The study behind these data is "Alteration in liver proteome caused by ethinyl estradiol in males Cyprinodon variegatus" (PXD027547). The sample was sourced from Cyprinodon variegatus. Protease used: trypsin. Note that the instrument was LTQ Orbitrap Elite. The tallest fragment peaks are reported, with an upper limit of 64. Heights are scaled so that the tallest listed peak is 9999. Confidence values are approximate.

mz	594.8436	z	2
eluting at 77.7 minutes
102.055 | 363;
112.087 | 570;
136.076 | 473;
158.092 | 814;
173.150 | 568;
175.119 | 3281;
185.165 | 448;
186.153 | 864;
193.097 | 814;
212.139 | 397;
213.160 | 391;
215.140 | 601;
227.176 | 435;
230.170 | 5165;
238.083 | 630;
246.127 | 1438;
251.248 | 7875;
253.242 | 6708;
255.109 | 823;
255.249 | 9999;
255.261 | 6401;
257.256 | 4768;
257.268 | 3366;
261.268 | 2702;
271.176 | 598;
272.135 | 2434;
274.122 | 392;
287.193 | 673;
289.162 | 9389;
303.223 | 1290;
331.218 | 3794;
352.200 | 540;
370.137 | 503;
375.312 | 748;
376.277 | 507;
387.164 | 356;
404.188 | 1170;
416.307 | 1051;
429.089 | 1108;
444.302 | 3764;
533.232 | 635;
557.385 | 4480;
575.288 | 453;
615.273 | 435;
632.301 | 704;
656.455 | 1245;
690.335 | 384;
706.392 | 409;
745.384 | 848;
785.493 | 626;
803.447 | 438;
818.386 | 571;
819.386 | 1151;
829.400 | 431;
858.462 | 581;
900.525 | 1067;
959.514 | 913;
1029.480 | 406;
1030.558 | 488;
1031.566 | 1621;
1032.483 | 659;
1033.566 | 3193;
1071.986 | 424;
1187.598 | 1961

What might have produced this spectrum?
{"(tmt)-TIIVEDNR": 0.99}

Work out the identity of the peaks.
* 102.06 = imm E
* 112.09 = imm R-NH3
* 158.09 = y1-NH3
* 175.12 = y1
* 230.17 = whole tag
* 272.14 = y2-NH3
* 289.16 = y2
* 303.22 = a1
* 331.22 = b1
* 387.16 = y3-NH3
* 404.19 = y3
* 416.31 = a2
* 444.30 = b2
* 533.23 = y4
* 557.39 = b3
* 615.27 = y5-NH3
* 632.30 = y5
* 656.46 = b4
* 745.38 = y6
* 785.49 = b5
* 858.46 = y7
* 900.53 = b6

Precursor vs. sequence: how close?
m/z (calc) = 594.8429; error = +1.1 ppm.

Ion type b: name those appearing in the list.
b1, b2, b3, b4, b5 and b6.